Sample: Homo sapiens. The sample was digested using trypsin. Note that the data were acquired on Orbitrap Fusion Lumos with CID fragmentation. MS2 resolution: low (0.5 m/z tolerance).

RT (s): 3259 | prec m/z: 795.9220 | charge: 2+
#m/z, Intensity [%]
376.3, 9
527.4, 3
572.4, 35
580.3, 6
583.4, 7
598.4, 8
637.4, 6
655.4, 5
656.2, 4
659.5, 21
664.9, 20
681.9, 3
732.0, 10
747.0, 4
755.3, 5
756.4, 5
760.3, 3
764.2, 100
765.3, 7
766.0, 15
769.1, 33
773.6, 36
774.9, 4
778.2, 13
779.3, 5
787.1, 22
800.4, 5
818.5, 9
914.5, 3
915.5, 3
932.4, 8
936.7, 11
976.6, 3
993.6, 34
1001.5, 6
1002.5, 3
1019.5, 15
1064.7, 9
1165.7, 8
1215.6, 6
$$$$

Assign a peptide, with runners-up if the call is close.
VYYTAGYNSPVK(tmt) (99%)

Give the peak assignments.
- y1, 376.3
- b4, 527.4
- y3, 572.4
- b5-H2O, 580.3
- y9^2+, 583.4
- b5, 598.4
- b6-H2O, 637.4
- b6, 655.4
- y4, 659.5
- y10^2+, 664.9
- y5, 773.6
- parent-H2O^2+, 787.1
- b7-H2O, 800.4
- b7, 818.5
- b8-H2O, 914.5
- b8-NH3, 915.5
- b8, 932.4
- y6, 936.7
- y7-NH3, 976.6
- y7, 993.6
- b9-H2O, 1001.5
- b9, 1019.5
- y8, 1064.7
- y9, 1165.7
- b11, 1215.6

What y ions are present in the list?
y1, y3, y4, y5, y6, y7, y8, y9 and y10.

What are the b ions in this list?
b4, b5, b6, b7, b8, b9 and b11.

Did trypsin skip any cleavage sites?
No.